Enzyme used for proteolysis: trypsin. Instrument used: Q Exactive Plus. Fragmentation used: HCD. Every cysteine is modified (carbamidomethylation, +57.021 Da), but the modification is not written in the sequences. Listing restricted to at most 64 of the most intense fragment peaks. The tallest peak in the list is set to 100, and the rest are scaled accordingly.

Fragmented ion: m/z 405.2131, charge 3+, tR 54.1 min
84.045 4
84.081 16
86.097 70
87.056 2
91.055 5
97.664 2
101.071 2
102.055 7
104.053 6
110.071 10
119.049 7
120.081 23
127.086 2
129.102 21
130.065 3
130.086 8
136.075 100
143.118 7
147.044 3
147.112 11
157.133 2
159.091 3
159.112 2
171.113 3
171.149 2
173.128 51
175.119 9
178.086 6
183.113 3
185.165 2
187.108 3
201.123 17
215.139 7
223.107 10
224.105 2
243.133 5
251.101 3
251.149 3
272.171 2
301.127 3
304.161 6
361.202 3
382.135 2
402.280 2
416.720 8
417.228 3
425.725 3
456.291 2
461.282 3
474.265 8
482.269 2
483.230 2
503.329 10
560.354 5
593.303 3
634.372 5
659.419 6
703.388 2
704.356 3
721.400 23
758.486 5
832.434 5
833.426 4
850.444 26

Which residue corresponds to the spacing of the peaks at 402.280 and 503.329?
The spacing comes out at 101.049. That corresponds to threonine (T), residue mass 101.048.

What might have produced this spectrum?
{"YSIESMTRVK": "confident, 99%"}

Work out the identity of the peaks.
84.045: imm E-18
84.081: imm K-17
86.097: imm L/I
102.055: imm E
104.053: imm M
129.102: y1-18
130.086: y1-17
136.075: imm Y
147.112: y1
173.128: int. SI-28
183.113: int. SI-18
201.123: int. SI
215.139: int. IE-28
223.107: a2
243.133: int. IE
251.101: b2
361.202: y6^2
402.280: y3
416.720: y7-18^2
425.725: y7^2
482.269: y8^2
503.329: y4
634.372: y5
703.388: y6-18
721.400: y6
832.434: y7-18
833.426: y7-17
850.444: y7

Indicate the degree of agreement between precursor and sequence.
Theoretical m/z 405.2130; mass error +0.2 ppm.

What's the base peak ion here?
The peak at m/z 136.075 is the ion imm Y, which here means the immonium ion of tyrosine.

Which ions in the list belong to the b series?
b2.